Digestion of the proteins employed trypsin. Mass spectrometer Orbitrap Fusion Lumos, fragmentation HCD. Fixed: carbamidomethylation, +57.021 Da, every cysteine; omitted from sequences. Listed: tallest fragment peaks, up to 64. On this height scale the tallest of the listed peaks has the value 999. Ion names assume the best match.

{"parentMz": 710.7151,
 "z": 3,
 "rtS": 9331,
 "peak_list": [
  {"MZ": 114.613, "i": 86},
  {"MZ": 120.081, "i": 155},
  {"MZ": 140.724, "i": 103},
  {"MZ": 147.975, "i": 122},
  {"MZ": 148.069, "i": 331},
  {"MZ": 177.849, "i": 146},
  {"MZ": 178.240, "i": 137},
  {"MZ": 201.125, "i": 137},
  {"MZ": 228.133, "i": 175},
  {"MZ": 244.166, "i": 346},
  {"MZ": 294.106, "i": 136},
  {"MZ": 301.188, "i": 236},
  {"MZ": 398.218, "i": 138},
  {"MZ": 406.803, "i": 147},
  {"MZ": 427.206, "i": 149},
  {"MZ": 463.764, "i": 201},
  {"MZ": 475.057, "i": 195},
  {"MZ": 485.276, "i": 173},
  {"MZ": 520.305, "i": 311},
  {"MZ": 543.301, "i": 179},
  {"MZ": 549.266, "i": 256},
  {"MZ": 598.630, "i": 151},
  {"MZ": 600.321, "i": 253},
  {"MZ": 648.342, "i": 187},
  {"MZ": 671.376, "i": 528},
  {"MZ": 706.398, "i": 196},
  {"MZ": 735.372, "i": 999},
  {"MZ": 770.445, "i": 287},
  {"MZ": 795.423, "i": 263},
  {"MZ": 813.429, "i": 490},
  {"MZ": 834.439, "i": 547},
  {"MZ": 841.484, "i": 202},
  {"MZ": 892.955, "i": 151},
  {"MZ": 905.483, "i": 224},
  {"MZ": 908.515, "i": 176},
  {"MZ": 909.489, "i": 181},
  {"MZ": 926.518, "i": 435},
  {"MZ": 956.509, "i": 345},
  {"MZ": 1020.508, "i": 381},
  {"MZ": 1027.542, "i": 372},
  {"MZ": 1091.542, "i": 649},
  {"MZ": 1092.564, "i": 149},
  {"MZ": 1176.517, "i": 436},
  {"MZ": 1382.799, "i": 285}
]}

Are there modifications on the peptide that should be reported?
Yes, it has oxidation on M18.

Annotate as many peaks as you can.
ion	m/z
y2	244.166
y3	301.188
y5	549.266
y6	648.342
y7	735.372
y8	834.439
y9	905.483
y10	1020.508
y11	1091.542
b5	543.301
b6	600.321
b8	813.429
b9	926.518
y5-CH4SO	485.276
y7-CH4SO	671.376
y8-CH4SO	770.445
y9-CH4SO	841.484
y10-CH4SO	956.509
y11-CH4SO	1027.542
b4-NH3	427.206
b8-H2O	795.423
b9-H2O	908.515
b9-NH3	909.489
internal VT	201.125
internal NL	228.133

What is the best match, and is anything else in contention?
QAMLVGVNLLADAVSVTM[Oxidation]GPK (almost certain)

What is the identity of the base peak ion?
At m/z 735.372: y7, corresponding to the last 7 residues (SVTMGPK), charge 1+.

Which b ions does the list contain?
b5, b6, b8 and b9.